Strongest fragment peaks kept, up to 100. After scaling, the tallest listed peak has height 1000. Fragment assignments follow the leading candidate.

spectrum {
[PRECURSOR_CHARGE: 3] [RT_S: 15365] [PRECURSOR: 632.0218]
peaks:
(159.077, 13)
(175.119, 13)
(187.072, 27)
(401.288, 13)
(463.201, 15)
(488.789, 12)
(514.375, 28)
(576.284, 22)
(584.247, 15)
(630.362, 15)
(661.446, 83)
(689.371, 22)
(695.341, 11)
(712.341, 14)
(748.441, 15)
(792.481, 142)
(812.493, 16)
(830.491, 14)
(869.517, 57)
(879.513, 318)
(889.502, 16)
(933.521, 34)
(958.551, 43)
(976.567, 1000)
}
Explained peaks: 830.491 y_8; 584.247 b_4; 712.341 b_5 +K; 812.493 y_8-H2O
Plausible peptides:
#1 HDLW[+31.9898]KPALADALSLIAK (doubtful, 35%)
#2 anything else (leaning, 65%)
Measured neutral mass: 1893.044 Da

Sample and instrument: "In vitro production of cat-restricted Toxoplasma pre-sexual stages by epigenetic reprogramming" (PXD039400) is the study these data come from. The study covers Homo sapiens and Toxoplasma gondii RH. Conditions of this sample: strain: RH AP2XII-1 mAID / AP2XI-2 mAID; material: infected human foreskin fibroblast cells; genotype: AP2XII-1 and AP2XI-2 conditional double knockdown (auxin-inducible degron); treatment: indole-3-acetic acid (AP2 depletion); time: 48 h; medium: DMEM with 10% fetal bovine serum. enzyme=trypsin. The instrument in this experiment was Q Exactive HF.